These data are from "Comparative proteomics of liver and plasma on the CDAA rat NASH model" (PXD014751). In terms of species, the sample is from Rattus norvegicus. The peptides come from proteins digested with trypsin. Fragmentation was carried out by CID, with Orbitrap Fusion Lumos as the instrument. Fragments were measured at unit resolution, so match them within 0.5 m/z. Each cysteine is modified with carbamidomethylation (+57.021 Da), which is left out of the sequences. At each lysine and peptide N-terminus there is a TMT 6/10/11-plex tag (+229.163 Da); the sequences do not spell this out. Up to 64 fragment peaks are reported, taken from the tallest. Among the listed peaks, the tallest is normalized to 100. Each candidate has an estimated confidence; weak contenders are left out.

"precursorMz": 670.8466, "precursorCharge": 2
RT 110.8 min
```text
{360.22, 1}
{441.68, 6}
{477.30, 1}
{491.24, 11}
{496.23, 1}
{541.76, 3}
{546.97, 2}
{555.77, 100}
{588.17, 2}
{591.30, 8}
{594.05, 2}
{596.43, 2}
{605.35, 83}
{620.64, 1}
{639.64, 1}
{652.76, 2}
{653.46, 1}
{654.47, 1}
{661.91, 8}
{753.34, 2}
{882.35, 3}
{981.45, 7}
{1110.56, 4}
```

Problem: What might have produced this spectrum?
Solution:
  EHQEEVEVL [0.99]

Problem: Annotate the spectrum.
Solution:
y_3	360.22
b_5++	441.68
b_6++	491.24
b_2	496.23
b_7++	555.77
b_8++	605.35
precursor-H2O++	661.91
b_4	753.34
b_5	882.35
b_6	981.45
b_7	1110.56

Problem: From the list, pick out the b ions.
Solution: b2, b4, b5, b6, b7 and b8.